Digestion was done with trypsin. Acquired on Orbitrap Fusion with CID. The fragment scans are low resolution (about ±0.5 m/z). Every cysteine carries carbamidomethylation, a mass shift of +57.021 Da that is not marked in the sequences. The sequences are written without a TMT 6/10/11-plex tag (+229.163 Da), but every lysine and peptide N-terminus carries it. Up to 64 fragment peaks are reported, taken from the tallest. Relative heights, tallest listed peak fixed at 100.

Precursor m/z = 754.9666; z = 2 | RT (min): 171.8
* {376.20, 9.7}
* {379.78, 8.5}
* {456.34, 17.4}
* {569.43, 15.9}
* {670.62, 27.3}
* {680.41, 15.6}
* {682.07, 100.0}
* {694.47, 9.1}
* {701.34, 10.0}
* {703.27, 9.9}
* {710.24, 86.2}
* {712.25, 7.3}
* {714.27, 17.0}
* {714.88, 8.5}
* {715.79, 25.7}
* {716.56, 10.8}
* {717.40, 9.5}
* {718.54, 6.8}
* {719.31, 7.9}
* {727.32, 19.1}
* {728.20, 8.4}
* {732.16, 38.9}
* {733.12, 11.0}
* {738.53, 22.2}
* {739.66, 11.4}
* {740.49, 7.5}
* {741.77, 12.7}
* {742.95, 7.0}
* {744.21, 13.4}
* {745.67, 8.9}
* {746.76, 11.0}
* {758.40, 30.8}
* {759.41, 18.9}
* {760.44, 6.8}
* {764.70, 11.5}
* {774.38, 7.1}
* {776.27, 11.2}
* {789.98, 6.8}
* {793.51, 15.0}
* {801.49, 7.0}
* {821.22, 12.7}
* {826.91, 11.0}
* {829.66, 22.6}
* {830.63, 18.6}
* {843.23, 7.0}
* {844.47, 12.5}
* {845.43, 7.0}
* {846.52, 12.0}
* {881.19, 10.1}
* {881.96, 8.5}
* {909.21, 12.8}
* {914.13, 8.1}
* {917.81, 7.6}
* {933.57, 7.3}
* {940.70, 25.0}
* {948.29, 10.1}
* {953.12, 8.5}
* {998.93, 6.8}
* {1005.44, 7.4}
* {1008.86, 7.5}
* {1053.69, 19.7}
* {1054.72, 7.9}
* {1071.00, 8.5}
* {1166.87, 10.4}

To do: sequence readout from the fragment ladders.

In neutral form, the 2+ precursor at m/z 754.9666 has a mass of 1507.919 Da.

y ions: C-terminus first, starting mass water plus a proton (19.018):
y1 376.20: +357.18 = K(+229.16)
y(n) 680.41: +304.21 = an open gap
y(n) 793.51: +113.10 = L/I
y(n) 940.70: +147.19 = F
y(n) 1053.69: +112.99 = L/I
y(n) 1166.87: +113.18 = L/I
Last y ion to MH+: 342.06 = L/I with the terminal +229.16

b series | from N-terminus | start H+ (1.007):
b2 456.34: +455.33 = tentatively E + P, or L/I + L/I, after taking off the terminal +229.16, order unknown
b3 569.43: +113.09 = L/I
b5 829.66: +260.23 = tentatively E + M, or F + L/I, or L/I + M(+15.99), or P + Y, order unknown

Reading, N- to C-terminus: LLLFL{304.21}K (unresolved stretches are given as masses). Mass does not tell L from I, so L stands for either.

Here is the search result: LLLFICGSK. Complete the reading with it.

- C(+57.02)GS: calculated 304.084, observed 304.21
Whole peptide: calculated 1507.920 Da, measured 1507.919.

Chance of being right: 99%
Matched peaks:
376.20	y1
456.34	b2
569.43	b3
680.41	y4
793.51	y5
829.66	b5
940.70	y6
1053.69	y7
1054.72	y7 M+1
1166.87	y8